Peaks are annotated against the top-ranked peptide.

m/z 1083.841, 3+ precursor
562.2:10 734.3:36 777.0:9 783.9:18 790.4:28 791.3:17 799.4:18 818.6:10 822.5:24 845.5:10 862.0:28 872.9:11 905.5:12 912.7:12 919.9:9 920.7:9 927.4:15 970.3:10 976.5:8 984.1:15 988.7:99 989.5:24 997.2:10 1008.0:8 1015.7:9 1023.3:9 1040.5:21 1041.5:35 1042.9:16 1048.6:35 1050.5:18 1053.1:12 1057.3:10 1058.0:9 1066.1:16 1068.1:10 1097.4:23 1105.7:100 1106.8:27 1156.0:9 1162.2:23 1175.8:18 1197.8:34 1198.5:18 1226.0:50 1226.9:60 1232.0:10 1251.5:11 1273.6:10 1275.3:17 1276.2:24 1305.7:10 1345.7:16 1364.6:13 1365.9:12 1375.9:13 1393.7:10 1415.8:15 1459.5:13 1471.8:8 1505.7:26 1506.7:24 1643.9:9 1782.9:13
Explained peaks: 790.4 = y6, 905.5 = y7, 976.5 = y8, 734.3 = y13++, 862.0 = y16++, 919.9 = y17++, 984.1 = y18++, 1048.6 = y19++, 1105.7 = y21++, 1162.2 = y22++, 1197.8 = y23++, 1226.0 = y24++, 1375.9 = y27++, 799.4 = b8, 927.4 = b10, 1040.5 = b11, 1782.9 = b19, 920.7 = b20++, 1068.1 = y20-H2O++, 783.9 = y14++ or b17-H2O++, 791.3 = y6 13C
Leading candidate: GLSLEAEVGAIGGEEDGVVGTGEFADPEEC[Carbamidomethyl]KK
Estimated confidence: almost certain, 99%
Mods: carbamidomethylation on C30
Calculated mass: 3248.5031 Da
Share of listed intensity explained: 40%
Observed mass: 3248.501 Da

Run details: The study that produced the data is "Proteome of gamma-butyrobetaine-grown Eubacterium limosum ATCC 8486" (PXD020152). Sample organism: Eubacterium limosum. Conditions of this sample: strain: ATCC 8486; genome: CP019962.1; material: cells; treatment: gamma-butyrobetaine as growth substrate; dose: 50 mM; medium: defined anaerobic low salt medium. Digestion of the proteins employed trypsin. Spectra from Orbitrap Fusion. Fragment masses are of low resolution, good to about 0.5 m/z.